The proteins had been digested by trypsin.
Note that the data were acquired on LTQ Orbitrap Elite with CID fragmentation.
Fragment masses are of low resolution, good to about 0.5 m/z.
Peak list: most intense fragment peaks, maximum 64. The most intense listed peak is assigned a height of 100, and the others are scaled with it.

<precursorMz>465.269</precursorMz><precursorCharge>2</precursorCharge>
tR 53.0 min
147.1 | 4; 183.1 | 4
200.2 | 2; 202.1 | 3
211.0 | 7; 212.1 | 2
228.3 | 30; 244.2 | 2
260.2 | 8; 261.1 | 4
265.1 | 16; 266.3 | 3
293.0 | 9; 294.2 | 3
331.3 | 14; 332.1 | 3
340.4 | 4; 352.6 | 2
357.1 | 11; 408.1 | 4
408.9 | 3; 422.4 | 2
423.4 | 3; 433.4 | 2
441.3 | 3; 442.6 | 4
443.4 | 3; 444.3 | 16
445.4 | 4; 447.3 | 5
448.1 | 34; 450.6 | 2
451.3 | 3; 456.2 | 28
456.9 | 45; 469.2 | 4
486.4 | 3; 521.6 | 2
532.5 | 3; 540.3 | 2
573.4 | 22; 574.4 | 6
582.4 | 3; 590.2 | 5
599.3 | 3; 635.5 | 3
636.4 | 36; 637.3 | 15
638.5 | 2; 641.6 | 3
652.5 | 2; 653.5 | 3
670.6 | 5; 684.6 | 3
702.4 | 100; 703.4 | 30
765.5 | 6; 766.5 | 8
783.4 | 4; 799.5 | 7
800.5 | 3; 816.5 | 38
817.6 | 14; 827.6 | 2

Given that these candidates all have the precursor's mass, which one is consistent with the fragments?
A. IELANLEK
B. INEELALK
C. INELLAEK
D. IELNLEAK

Chosen: B (INEELALK). The b and y ion matches total 5 for A, 14 for B, 8 for C and 5 for D.

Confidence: 0.99
Peak assignments: 147.1 -> y1; 260.2 -> y2; 331.3 -> y3; 444.3 -> y4; 573.4 -> y5; 702.4 -> y6; 816.5 -> y7; 228.3 -> b2; 357.1 -> b3; 599.3 -> b5; 783.4 -> b7; 799.5 -> y7-NH3; 211.0 -> b2-NH3; 469.2 -> b4-NH3; 765.5 -> b7-H2O; 200.2 -> a2; 456.2 -> p-H2O^2+; 445.4 -> y4 isotope; 574.4 -> y5 isotope; 703.4 -> y6 isotope; 800.5 -> y7-NH3 isotope; 817.6 -> y7 isotope